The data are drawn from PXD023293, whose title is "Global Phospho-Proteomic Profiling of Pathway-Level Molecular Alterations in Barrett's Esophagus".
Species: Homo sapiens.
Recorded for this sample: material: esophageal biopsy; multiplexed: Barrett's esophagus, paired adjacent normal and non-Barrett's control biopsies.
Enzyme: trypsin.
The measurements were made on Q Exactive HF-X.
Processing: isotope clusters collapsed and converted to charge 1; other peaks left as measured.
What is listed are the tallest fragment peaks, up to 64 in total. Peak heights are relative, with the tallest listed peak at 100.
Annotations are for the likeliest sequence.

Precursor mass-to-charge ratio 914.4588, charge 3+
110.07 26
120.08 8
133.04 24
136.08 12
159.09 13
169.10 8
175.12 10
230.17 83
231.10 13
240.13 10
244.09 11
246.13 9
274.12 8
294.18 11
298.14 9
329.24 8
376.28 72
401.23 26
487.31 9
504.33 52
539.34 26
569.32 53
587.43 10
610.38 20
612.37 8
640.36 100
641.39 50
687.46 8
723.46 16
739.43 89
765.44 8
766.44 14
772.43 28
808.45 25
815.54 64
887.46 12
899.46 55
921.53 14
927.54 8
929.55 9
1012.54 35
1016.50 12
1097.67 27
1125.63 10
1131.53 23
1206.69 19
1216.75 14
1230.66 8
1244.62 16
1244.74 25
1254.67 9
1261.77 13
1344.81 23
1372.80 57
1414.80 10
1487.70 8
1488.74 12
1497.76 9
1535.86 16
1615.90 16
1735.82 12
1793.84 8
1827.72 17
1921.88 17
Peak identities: 110.07: imm(H) | 133.04: imm(C(cam)) | 169.10: internal PA | 230.17: whole tag | 240.13: internal PAA | 244.09: internal EN | 246.13: internal C(+57.02)L-CO | 274.12: internal C(+57.02)L | 376.28: y1 | 401.23: b2 | 487.31: y2-NH3 | 504.33: y2 | 569.32: b4 | 612.37: a5 | 640.36: b5 | 641.39: y3 | 739.43: b6 | 772.43: y4 | 887.46: y5 | 899.46: b7 | 1012.54: b8 | 1016.50: y6 | 1125.63: b9 | 1131.53: y7 | 1244.62: y8 | 1254.67: b10 | 1487.70: y10 | 1497.76: b12
Potential peptides:
* (+229.16)-GNPAAVC(+57.02)LLENELDEDMHQK(+229.16), probability 99%
Mods: a TMT 6/10/11-plex tag on the N-terminus, carbamidomethylation on C7 and a TMT 6/10/11-plex tag on K20
Calculated mass: 2740.3566 Da
Explained intensity: 59%
Bonds covered: 16 of 19
Source protein: Phenazine biosynthesis-like domain-containing protein (PBLD, P30039)
Measured neutral mass: 2740.355 Da
Order not shown by the fragments: G1-N2, P3-A4, N11-E12